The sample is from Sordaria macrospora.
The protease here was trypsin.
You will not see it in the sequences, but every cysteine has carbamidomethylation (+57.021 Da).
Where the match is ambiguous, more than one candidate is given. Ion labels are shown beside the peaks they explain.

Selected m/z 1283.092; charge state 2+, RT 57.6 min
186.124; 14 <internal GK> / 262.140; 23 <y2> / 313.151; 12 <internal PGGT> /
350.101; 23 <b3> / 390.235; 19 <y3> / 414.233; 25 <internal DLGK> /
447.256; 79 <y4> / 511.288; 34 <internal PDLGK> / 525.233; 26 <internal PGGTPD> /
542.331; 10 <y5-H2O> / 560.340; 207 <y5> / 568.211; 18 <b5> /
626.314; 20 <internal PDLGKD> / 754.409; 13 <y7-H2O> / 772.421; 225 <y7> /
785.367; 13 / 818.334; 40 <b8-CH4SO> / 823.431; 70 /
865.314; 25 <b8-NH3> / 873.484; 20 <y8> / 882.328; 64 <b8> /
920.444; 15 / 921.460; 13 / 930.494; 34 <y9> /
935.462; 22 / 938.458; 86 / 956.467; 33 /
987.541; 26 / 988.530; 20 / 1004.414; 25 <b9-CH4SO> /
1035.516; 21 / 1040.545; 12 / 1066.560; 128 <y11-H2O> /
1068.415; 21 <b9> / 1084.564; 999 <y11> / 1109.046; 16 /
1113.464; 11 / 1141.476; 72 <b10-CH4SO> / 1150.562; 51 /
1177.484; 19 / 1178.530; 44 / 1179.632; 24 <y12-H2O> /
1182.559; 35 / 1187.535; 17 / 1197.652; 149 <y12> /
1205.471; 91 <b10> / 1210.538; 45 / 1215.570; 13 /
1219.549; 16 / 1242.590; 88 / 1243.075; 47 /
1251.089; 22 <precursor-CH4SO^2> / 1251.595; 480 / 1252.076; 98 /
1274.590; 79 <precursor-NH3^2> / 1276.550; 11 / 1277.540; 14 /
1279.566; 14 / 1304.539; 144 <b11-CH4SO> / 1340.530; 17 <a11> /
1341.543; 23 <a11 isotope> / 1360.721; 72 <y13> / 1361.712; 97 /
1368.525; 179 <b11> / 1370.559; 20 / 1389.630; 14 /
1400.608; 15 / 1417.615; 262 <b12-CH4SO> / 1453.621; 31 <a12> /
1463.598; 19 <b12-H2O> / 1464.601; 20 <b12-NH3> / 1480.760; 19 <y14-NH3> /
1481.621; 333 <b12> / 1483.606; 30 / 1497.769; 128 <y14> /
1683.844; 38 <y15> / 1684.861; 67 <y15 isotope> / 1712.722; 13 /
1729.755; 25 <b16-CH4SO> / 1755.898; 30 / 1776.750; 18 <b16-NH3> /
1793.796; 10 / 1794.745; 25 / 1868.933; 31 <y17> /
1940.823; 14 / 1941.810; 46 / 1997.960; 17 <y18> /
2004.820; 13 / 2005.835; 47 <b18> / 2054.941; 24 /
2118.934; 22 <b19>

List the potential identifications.
SDM[+15.9949]FAENAWHYIPGGTPDLGKDK [very high]

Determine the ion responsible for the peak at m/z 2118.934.
The peak at m/z 2118.934 is assigned to b19, which represents the first 19 residues (SDMFAENAWHYIPGGTPDL), charge 1+.

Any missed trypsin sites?
No cut occurred after K21, so the count is 1.

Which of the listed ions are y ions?
y2, y3, y4, y5, y7, y8, y9, y11, y12, y13, y14, y15, y17 and y18.

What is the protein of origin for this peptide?
Putative tetrahydroxynaphthalene reductase (teh, A7DWM4), residues 198 to 220 (other genes whose proteins hold it: 1).